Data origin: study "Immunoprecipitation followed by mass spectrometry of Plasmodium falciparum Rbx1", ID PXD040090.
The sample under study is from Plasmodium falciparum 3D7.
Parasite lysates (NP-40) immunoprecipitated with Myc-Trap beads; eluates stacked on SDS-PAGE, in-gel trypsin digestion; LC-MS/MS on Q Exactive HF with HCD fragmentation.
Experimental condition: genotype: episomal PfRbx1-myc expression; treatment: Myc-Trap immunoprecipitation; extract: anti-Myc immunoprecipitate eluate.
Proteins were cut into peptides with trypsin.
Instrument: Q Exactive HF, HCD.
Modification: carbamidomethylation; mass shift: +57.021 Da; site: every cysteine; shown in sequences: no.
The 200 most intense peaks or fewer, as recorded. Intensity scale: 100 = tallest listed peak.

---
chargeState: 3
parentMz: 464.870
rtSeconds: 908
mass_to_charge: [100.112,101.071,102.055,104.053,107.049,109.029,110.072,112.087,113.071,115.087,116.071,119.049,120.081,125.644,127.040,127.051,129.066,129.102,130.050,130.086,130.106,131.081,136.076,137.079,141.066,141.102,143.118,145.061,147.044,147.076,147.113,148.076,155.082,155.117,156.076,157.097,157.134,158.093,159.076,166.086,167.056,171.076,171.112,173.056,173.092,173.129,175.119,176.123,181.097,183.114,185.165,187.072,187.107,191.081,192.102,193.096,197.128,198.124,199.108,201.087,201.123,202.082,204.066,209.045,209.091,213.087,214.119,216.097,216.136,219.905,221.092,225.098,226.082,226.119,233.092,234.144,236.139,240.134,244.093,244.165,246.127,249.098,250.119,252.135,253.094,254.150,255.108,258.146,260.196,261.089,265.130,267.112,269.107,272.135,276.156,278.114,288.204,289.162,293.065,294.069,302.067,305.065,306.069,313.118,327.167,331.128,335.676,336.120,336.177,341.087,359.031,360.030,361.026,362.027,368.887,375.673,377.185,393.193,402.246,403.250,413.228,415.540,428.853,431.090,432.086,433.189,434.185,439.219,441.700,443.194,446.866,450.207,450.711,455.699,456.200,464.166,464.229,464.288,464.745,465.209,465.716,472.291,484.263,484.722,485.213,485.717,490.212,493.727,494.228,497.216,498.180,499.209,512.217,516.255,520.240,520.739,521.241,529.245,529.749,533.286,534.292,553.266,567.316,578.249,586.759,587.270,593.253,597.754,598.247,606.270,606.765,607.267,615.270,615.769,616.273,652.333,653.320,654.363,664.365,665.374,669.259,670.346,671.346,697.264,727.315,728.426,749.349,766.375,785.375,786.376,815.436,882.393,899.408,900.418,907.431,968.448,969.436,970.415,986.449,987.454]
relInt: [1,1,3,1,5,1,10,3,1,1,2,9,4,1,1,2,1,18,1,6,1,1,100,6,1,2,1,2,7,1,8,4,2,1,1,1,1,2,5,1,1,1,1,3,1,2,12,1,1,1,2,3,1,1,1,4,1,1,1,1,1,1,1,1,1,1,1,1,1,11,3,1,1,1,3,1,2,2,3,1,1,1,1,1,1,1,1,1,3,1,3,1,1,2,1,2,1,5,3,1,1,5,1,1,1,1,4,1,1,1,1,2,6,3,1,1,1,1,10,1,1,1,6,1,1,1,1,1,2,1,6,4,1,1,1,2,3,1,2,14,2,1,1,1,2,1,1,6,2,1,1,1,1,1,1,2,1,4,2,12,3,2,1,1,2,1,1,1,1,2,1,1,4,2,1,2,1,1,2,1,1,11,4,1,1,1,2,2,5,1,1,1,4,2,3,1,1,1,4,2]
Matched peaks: 175.119: y1, 289.162: y2, 402.246: y3, 533.286: y4, 670.346: y5, 335.676: y5++, 785.375: y6, 393.193: y6++, 899.408: y7, 450.207: y7++, 986.449: y8, 493.727: y8++, 529.245: y9++, 586.759: y10++, 615.270: y11++, 221.092: b2, 336.120: b3, 158.093: y1-NH3, 272.135: y2-NH3, 516.255: y4-NH3, 653.320: y5-NH3, 327.167: y5-NH3++, 882.393: y7-NH3, 441.700: y7-NH3++, 484.722: y8-H2O++, 485.213: y8-NH3++, 520.240: y9-H2O++, 578.249: y10-NH3++, 606.270: y11-H2O++, 193.096: a2, 131.081: internal AS-CO, 141.066: internal AS-H2O, 145.061: internal GD-CO, 159.076: internal AS, 173.056: internal GD, 187.072: internal DA, 202.082: internal SN, 225.098: internal DH-CO, 244.093: internal GDA, 253.094: internal DH, 269.107: internal HM, 497.216: internal DHML, 498.180: internal NDHM, 104.053: immonium M, 110.072: immonium H, 112.087: immonium R-NH3, 136.076: immonium Y, 137.079: immonium Y isotope, 176.123: y1 isotope, 336.177: y5++ isotope, 403.250: y3 isotope, 450.711: y7++ isotope, 485.717: y8-NH3++ isotope, 494.228: y8++ isotope, 520.739: y9-H2O++ isotope, 521.241: y9-H2O++ 2nd isotope, 529.749: y9++ isotope, 534.292: y4 isotope, 615.769: y11++ isotope, 616.273: y11++ 2nd isotope, 671.346: y5 isotope, 786.376: y6 isotope, 900.418: y7 isotope, 987.454: y8 isotope
Proposed sequence: YGDASNDHMLNR [very strong]
PTMs: none; Monoisotopic mass: 1391.5888 Da; Backbone bonds with an ion: 11 of 11; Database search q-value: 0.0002; From protein: Erythrocyte membrane-associated antigen (PF3D7_0703500, Q8IC35); Protein positions: 1072-1083; Organism: Plasmodium falciparum; Precursor neutral mass: 1391.588 Da